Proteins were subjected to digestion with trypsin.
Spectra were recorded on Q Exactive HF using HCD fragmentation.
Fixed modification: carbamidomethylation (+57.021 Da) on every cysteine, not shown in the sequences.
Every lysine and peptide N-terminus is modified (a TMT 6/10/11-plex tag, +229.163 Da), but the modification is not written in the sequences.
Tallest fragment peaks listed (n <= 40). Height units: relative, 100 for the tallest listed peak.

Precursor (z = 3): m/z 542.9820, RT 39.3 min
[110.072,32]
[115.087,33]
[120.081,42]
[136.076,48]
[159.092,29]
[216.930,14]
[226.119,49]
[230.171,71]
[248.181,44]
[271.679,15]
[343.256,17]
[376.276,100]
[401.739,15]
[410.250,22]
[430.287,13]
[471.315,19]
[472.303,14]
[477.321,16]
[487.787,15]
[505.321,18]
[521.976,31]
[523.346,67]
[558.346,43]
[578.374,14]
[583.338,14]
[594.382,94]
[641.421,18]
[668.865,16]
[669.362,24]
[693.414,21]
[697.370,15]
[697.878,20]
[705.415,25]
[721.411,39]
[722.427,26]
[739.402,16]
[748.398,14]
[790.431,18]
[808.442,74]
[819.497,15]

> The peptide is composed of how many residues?
Length: 10 residues.

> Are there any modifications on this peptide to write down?
No, nothing to report.

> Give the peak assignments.
* 376.276 = y1
* 523.346 = y2
* 594.382 = y3
* 819.497 = y5
* 410.250 = y5 2+
* 343.256 = b1
* 471.315 = b2
* 558.346 = b3
* 721.411 = b4
* 808.442 = b5
* 705.415 = y4-NH3
* 401.739 = y5-NH3 2+
* 790.431 = b5-H2O
* 693.414 = a4
* 226.119 = int. PQ
* 120.081 = immonium F
* 136.076 = immonium Y
* 230.171 = cleaved tag

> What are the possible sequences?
{"IQSYSPQAFK": "confident"}